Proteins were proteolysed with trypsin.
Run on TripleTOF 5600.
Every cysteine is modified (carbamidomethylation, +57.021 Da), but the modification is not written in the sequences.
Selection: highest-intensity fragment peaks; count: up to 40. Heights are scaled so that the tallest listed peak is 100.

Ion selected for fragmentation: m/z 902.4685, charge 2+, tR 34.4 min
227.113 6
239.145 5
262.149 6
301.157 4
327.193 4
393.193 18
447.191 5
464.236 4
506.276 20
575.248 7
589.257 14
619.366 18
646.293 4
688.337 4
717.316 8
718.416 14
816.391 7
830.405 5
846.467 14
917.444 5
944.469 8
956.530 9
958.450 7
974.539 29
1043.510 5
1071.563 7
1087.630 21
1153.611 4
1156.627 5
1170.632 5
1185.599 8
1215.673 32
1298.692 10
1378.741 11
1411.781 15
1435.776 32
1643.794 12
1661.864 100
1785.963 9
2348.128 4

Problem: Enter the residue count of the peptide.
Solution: Length: 16 residues.

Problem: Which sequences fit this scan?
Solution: AAPEGYQLQQVLIMSR, probability 0.99

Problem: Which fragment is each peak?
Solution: 262.15 -> y2, 393.19 -> y3, 447.19 -> int PEGY, 506.28 -> y4, 575.25 -> int PEGYQ, 589.26 -> b6, 619.37 -> y5, 688.34 -> int PEGYQL, 717.32 -> b7, 718.42 -> y6, 830.41 -> b8, 846.47 -> y7, 956.53 -> y8-H2O, 958.45 -> b9, 974.54 -> y8, 1087.63 -> y9, 1185.60 -> b11, 1215.67 -> y10, 1298.69 -> b12, 1378.74 -> y11, 1411.78 -> b13, 1435.78 -> y12, 1643.79 -> y14-H2O, 1661.86 -> y14

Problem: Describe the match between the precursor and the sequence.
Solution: By calculation the m/z is 902.4747, which means an error of -6.9 ppm.

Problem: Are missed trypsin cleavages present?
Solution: Zero.

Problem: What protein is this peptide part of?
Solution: Bifunctional glucose-1-phosphatase/inositol phosphatase (B5L96_06175, A0A422Z475), residues 26 to 41; the same sequence is also encoded elsewhere (other genes: 6).

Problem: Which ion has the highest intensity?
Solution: Ion y14 is the peak at m/z 1661.864: the last 14 residues (PEGYQLQQVLIMSR), charge 1+.